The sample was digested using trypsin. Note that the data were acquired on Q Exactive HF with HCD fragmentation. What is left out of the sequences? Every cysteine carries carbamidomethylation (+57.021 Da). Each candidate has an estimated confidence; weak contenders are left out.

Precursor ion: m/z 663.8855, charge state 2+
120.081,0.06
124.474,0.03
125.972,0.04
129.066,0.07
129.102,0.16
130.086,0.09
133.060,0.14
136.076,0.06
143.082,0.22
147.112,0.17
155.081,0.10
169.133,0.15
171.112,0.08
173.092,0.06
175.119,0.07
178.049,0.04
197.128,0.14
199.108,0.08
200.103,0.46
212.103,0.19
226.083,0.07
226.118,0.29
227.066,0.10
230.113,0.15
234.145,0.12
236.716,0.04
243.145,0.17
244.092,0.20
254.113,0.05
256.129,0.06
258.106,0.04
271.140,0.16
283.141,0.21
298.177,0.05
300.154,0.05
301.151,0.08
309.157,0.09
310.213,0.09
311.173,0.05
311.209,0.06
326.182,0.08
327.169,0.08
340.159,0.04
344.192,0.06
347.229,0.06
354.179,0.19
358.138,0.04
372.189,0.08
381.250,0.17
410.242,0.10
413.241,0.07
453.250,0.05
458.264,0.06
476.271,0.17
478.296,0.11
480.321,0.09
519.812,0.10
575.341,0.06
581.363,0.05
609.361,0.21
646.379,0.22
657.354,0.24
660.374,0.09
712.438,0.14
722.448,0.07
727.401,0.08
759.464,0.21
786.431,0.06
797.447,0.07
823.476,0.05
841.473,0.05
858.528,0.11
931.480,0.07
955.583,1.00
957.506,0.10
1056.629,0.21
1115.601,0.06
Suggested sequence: AAGATPVIAVELSK
Confidence: 0.99
Mass error: +0.7 ppm | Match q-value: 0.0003 | Measured neutral mass: 1325.756 Da | Order not shown by the fragments: none
What each peak is:
147.112,y1
234.145,y2
347.229,y3
476.271,y4
575.341,y5
646.379,y6
759.464,y7
858.528,y8
955.583,y9
478.296,y9^2+
1056.629,y10
143.082,b2
200.103,b3
271.140,b4
372.189,b5
129.102,y1-H2O
130.086,y1-NH3
458.264,y4-H2O
519.812,y10-H2O^2+
354.179,b5-H2O
243.145,a4
344.192,a5
129.066,internal AG
155.081,internal AT-H2O
169.133,internal PV-CO
171.112,internal AV
173.092,internal AT
197.128,internal PV
199.108,internal TP
212.103,internal GAT-H2O
230.113,internal GAT
298.177,internal TPV
300.154,internal AVE
301.151,internal AGAT
310.213,internal PVI
327.169,internal GATP
381.250,internal PVIA
413.241,internal IAVE
480.321,internal PVIAV
609.361,internal PVIAVE